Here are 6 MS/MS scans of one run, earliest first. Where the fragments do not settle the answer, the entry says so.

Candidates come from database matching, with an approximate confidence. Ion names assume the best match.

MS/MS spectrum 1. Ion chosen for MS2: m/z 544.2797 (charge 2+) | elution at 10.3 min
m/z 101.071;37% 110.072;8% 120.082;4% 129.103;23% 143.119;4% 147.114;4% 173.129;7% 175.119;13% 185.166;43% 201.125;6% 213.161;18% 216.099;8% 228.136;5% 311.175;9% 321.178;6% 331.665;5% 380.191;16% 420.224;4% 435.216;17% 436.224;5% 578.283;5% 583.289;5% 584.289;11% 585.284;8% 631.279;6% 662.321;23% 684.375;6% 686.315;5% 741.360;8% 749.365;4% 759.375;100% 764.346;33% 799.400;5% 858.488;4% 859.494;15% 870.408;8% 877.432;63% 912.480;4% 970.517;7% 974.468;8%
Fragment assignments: 147.114 -> y1 +K; 436.224 -> y4 +MTG; 662.321 -> y6 +PE; 331.665 -> y6++; 759.375 -> y7 +P; 380.191 -> y7++; 974.468 -> y9 +SQ; 201.125 -> b2 +IS; 129.103 -> y1-H2O; 741.360 -> y7-H2O; 870.408 -> y8-NH3; 435.216 -> y8-H2O++; 311.175 -> b3-H2O; 173.129 -> a2; 101.071 -> immonium Q
Proposed sequence: ISQPPEMTGK (high)
Calculated monoisotopic mass: 1086.5379 Da; Protein match: 2,3-bisphosphoglycerate-independent phosphoglycerate mutase (gpmI, A0A8S0X310); Taxon: Acididesulfobacillus acetoxydans; Order taken from the database: P5-E6, M7-G9

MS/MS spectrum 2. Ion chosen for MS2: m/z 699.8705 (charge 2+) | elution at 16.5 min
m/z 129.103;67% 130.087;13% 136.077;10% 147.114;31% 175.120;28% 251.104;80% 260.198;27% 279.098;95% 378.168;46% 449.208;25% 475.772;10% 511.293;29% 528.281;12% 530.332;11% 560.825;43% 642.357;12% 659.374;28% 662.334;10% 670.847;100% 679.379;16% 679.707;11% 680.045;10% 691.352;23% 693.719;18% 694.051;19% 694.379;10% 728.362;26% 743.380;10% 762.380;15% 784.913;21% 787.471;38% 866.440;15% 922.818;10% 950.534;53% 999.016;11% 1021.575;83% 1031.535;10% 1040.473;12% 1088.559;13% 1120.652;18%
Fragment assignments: 147.114 -> y1 +K; 260.198 -> y2 +L; 530.332 -> y5 +NGV; 659.374 -> y6 +E; 787.471 -> y7 +K; 950.534 -> y8 +Y; 475.772 -> y8++; 1021.575 -> y9 +A; 511.293 -> y9++; 1120.652 -> y10 +V; 560.825 -> y10++; 642.357 -> y11++ +Y; 279.098 -> b2 +DY; 378.168 -> b3 +V; 449.208 -> b4 +A; 1040.473 -> b9; 129.103 -> y1-H2O; 130.087 -> y1-NH3; 251.104 -> a2; 691.352 -> precursor-NH3++; 136.077 -> immonium Y
Proposed sequence: DYVAYKENGVLK (high)
Calculated monoisotopic mass: 1397.7191 Da; Protein match: Quinonprotein alcohol dehydrogenase-like superfamily (DEACI_2537, A0A8S0XXM2); Taxon: Acididesulfobacillus acetoxydans; Order taken from the database: N8-G9

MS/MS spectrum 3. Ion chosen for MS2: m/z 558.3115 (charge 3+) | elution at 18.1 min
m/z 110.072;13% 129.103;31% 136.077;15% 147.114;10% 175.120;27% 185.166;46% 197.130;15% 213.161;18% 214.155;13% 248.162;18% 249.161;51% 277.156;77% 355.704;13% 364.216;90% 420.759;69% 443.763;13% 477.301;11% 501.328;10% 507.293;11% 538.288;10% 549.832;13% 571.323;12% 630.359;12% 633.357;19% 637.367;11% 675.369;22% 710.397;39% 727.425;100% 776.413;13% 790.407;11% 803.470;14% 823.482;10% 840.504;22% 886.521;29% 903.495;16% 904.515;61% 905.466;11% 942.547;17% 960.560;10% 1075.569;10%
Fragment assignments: 147.114 -> y1 +K; 248.162 -> y2 +T; 675.369 -> y6; 776.413 -> y7 +T; 905.466 -> y8 +E; 1075.569 -> y10 +GL; 538.288 -> y10++; 630.359 -> y12++ +AL; 129.103 -> y1-H2O; 637.367 -> b7-H2O; 214.155 -> a2
Proposed sequence: QIATALGLETPSKDTK (fairly high)
Calculated monoisotopic mass: 1671.9043 Da; Protein match: Carbon monoxide dehydrogenase (DEACI_1092, A0A8S0W798); Taxon: Acididesulfobacillus acetoxydans; Order taken from the database: Q1-T4, A5-L6, G7-L8, P11-D14

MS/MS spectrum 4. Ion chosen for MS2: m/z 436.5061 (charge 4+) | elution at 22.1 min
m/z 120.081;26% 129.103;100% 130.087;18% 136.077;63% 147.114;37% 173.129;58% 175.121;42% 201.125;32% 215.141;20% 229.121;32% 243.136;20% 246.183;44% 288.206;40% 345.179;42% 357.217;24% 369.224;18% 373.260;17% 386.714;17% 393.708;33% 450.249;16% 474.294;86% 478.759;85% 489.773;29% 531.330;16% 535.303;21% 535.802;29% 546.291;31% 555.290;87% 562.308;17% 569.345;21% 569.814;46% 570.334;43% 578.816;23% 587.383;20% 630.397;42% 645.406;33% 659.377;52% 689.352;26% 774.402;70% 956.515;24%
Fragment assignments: 147.114 -> y1 +K; 246.183 -> y2 +V; 474.294 -> y4 +VE; 587.383 -> y5 +I; 689.352 -> b6; 345.179 -> b6++; 393.708 -> b7++ +P; 450.249 -> b8++ +I; 956.515 -> b9 +G; 478.759 -> b9++; 535.303 -> b10++ +L; 578.816 -> b11++ +S; 129.103 -> y1-H2O; 130.087 -> y1-NH3; 357.217 -> y3-H2O; 569.814 -> b11-H2O++
Proposed sequence: SPHRPNPIGLSIVEVK (high)
Calculated monoisotopic mass: 1741.9839 Da; Protein match: Uncharacterized domain UPF0066, YaeB-like domain (DEACI_1298, A0A8S0Y2D2); Taxon: Acididesulfobacillus acetoxydans; Order taken from the database: S1-N6, V13-E14

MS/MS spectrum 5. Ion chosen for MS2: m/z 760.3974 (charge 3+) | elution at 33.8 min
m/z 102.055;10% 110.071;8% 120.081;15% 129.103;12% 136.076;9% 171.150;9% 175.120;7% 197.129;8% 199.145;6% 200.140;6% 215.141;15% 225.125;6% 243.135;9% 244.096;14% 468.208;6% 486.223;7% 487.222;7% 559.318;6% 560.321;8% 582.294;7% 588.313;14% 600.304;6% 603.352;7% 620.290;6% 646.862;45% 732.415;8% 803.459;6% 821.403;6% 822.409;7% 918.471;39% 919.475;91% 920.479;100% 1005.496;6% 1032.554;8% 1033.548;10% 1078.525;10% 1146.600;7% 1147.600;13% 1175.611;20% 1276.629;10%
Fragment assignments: 175.120 -> y1 +R; 603.352 -> y5; 803.459 -> y7 +TV; 1175.611 -> y11; 588.313 -> y11++; 199.145 -> b2 +VV; 1033.548 -> b11; 171.150 -> a2; 102.055 -> immonium E; 120.081 -> immonium F
Proposed sequence: VVQASGVSAFSAPGSMTVLESVR (fairly high)
Calculated monoisotopic mass: 2278.1627 Da; Protein match: Dinitrogenase iron-molybdenum cofactor (DEACI_1025, A0A8S0WET8); Taxon: Acididesulfobacillus acetoxydans; Order taken from the database: Q3-S11, P13-M16, T17-V18, L19-V22

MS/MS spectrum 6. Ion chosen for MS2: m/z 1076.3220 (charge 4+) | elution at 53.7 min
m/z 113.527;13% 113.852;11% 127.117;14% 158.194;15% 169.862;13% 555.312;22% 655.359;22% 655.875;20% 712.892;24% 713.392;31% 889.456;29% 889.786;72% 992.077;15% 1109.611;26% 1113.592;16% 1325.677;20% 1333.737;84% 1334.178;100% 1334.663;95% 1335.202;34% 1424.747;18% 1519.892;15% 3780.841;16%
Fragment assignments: 889.456 -> y24+++; 1109.611 -> b10; 555.312 -> b10++; 655.359 -> b12++ +VT; 1424.747 -> b13 +D; 712.892 -> b13++; 713.392 -> b13++ 13C; 889.786 -> y24+++ 13C
Proposed sequence: VVNRPVIAMEVTDIVPPWNEAIKAQFGDVLDNPAAWAQK (low)

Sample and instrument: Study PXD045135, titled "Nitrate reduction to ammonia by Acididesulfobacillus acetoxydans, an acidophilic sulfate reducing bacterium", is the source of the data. The material is from Acididesulfobacillus acetoxydans. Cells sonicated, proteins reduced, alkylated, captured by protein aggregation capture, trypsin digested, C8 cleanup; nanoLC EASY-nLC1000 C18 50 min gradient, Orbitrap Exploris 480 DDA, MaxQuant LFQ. Protein cleavage by trypsin. The mass spectrometer used was Orbitrap Exploris 480, with HCD as the fragmentation method.